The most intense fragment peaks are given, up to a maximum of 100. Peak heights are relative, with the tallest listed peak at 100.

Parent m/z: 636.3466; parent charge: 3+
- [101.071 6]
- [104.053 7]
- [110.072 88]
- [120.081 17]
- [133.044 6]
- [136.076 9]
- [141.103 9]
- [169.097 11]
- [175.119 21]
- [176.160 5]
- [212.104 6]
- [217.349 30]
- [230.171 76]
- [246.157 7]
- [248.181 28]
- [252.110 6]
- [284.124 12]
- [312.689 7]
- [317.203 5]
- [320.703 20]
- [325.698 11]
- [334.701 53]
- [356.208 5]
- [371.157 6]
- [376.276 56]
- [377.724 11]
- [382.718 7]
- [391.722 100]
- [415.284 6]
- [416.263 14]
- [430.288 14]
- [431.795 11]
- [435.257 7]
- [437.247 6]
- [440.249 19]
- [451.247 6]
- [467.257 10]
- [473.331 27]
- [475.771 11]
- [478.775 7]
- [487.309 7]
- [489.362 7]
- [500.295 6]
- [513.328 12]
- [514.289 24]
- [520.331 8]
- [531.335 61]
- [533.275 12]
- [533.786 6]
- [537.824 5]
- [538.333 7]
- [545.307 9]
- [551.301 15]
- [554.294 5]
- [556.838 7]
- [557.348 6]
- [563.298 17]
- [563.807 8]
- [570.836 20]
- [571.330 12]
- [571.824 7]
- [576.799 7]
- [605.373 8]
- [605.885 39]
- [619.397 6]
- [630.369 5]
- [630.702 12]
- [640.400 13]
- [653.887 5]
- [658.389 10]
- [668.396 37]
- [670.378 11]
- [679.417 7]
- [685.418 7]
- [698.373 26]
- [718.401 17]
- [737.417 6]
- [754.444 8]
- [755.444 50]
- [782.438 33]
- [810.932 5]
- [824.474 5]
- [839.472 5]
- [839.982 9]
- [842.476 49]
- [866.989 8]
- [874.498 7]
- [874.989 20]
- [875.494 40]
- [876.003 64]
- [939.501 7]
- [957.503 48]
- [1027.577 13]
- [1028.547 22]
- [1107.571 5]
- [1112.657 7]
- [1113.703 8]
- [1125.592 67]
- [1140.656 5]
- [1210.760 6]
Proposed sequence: [TMT6plex]-SITHNPADSPLEAVAR
Estimated confidence: near certain, 99%
PTMs: a TMT 6/10/11-plex tag on the N-terminus
Theoretical neutral mass: 1906.0111 Da
Precursor mass error: +3.6 ppm
Bonds covered: 14 of 15
Precursor neutral mass: 1906.018 Da
Peptide ends: one end was not made by the enzyme
Stretches of unproven order: A13-V14
Fragment annotation: 175.12 is y1 | 246.16 is y2 | 416.26 is y4 | 545.31 is y5 | 658.39 is y6 | 755.44 is y7 | 842.48 is y8 | 957.50 is y9 | 1028.55 is y10 | 1125.59 is y11 | 563.30 is y11(2+) | 317.20 is b1 | 430.29 is b2 | 531.34 is b3 | 668.40 is b4 | 334.70 is b4(2+) | 782.44 is b5 | 391.72 is b5(2+) | 440.25 is b6(2+) | 475.77 is b7(2+) | 576.80 is b9(2+) | 939.50 is y9-H2O | 554.29 is y11-H2O(2+) | 513.33 is b3-H2O | 325.70 is b4-H2O(2+) | 382.72 is b5-H2O(2+) | 467.26 is b7-NH3(2+) | 640.40 is a4 | 754.44 is a5 | 141.10 is internal-PA-CO | 169.10 is internal-PA | 212.10 is internal-NP | 252.11 is internal-HN | 284.12 is internal-PAD | 371.16 is internal-PADS | 110.07 is Imm-H | 230.17 is whole tag

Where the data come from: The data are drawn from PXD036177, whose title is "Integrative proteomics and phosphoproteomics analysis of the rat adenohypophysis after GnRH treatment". Organism of origin: Rattus norvegicus. Cleavage enzyme: trypsin. For these measurements the instrument was Q Exactive HF and fragmentation was done by HCD.